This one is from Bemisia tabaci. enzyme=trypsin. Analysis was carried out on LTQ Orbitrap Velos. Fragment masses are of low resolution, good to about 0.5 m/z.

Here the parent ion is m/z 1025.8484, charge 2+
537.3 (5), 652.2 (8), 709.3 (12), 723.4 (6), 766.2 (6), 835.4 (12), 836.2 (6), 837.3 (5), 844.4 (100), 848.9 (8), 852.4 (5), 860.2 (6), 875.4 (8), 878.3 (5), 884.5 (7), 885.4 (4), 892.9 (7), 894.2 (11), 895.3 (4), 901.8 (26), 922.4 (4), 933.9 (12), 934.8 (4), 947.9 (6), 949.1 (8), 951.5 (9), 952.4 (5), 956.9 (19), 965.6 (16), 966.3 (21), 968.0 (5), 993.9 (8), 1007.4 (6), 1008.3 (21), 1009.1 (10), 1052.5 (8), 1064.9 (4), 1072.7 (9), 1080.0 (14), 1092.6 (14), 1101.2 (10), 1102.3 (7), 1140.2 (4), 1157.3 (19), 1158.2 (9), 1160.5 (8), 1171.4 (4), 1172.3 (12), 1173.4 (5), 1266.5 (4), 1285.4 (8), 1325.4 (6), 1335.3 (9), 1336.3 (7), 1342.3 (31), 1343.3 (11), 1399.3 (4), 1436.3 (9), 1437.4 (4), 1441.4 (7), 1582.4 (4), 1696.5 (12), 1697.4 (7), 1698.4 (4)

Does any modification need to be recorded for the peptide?
Yes. To be listed: methylthio (MMTS) blocking on C1, methylthio (MMTS) blocking on C5, methylthio (MMTS) blocking on C9 and methylthio (MMTS) blocking on C15.

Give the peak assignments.
537.3 → y4
652.2 → y5
709.3 → b6
723.4 → y6
766.2 → b7
835.4 → y15-H2O++
844.4 → y15++
894.2 → b8
895.3 → b8 iso1
901.8 → y16++
951.5 → y8 or y17++
1008.3 → y9
1009.1 → y9 iso1
1140.2 → y10-NH3
1157.3 → y10
1158.2 → y10 iso1
1285.4 → y11
1325.4 → y12-NH3
1342.3 → y12
1343.3 → y12 iso1
1399.3 → b13
1441.4 → y13

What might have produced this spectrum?
C[+45.9877]VDPC[+45.9877]VGQC[+45.9877]GNNADC[+45.9877]NVR (prob. 99%)

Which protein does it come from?
EGF-like domain-containing protein (BEMITA_LOCUS4861, A0A9P0C472), residues 106 to 123.

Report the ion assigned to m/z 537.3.
The identity of the m/z 537.3 peak is y4: the last 4 residues (CNVR), charge 1+.

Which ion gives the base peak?
Identity of m/z 844.4: y15++ - the last 15 residues (PCVGQCGNNADCNVR), charge 2+.